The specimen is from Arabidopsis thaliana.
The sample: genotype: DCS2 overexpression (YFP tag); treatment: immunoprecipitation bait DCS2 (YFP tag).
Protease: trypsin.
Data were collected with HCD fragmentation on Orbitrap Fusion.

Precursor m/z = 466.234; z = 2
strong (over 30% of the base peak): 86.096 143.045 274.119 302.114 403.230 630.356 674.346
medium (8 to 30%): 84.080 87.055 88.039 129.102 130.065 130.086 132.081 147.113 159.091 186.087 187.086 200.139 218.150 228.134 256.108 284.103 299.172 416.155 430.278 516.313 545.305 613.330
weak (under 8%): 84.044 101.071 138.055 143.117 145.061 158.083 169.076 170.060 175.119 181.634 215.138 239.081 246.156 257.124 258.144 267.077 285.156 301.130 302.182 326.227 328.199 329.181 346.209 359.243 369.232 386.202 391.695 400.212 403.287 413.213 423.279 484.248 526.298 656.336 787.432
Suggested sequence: DWNIGQAK
Assignment confidence: high, 99%
Other possibilities: none in contention
Modified residues: none
Molecular formula: C41H62N12O13
Explained intensity: 67%
Backbone bonds with an ion: 6 of 7
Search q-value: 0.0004
Measured neutral mass: 930.453 Da
Peaks accounted for: {"imm(Q-NH3)": 84.044, "imm(K-NH3)": 84.080, "imm(L/I)": 86.096, "imm(N)": 87.055, "a1": 88.039, "imm(Q)": 101.071, "y1-H2O": 129.102, "y1-NH3": 130.086, "y1": 147.113, "imm(W)": 159.091, "internal GQ": 186.087, "y2-H2O": 200.139, "y2": 218.150, "internal NI": 228.134, "internal GQA": 257.124, "a2": 274.119, "b2-H2O": 284.103, "internal NIG": 285.156, "internal IGQ": 299.172, "internal WN": 301.130, "b2": 302.114, "y3-H2O": 328.199, "y3-NH3": 329.181, "y3": 346.209, "y4-NH3": 386.202, "y7-NH3²⁺": 400.212, "y4": 403.230, "internal NIGQ": 413.213, "b3": 416.155, "y5": 516.313, "y6-NH3": 613.330, "y6": 630.356}
Another precursor seems to contribute: SGLEDAIAR (2+, m/z 466.24): b2 145.061, y1 175.119, y2 246.156, b3 258.144, y4 430.278, y5 545.305, y6 674.346, y7 787.432